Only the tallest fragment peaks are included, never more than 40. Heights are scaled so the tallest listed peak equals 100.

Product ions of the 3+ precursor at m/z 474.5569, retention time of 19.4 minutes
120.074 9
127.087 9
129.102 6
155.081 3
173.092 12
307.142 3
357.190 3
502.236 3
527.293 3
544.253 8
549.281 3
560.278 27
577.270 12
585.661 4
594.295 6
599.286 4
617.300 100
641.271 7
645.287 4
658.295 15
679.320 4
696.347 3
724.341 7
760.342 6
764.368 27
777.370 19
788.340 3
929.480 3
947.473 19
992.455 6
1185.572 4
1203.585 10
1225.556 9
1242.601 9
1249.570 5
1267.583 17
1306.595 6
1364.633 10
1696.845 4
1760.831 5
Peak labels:
173.092 → y2 +GP
560.278 → y6
617.300 → y7 +G
764.368 → y8 +F
992.455 → y11 +GGN
1267.583 → y13 +M[+15.9949]K
1364.633 → y14 +P
155.081 → b2 +GP
544.253 → b6
658.295 → b7 +N
1249.570 → b13
1306.595 → b14 +G
599.286 → y7-H2O
1203.585 → y13-CH4SO
594.295 → b7-CH4SO
641.271 → b7-NH3
788.340 → b8-NH3
1185.572 → b13-CH4SO
1242.601 → b14-CH4SO
645.287 → b14-NH3++
127.087 → a2
357.190 → int KGGN
Best match: GPM[+15.9949]KGGNFGGRSSGP (99%)
Modifications: oxidation on M3
Chemical formula: C58H92N20O20S
Monoisotopic mass: 1420.6517 Da
Precursor mass error: -2.0 ppm
Explained intensity: 71%
Observed mass: 1420.649 Da

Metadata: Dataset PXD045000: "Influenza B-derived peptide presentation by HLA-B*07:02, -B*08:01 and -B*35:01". Taxon: Homo sapiens. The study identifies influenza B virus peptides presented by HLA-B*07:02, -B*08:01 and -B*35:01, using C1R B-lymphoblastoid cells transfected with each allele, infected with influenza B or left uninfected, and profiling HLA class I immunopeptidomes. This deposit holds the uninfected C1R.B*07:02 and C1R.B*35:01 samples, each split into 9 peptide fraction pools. Experimental condition: strain: C1R.B*07:02; material: B-lymphoblastoid cells; genotype: transfected with HLA-B*07:02; treatment: uninfected; extract: HLA class I peptides immunopurified with W6/32 antibody; fraction: pool 8. A protease was not used on the sample before the peptides were measured. Spectrometer: Q Exactive.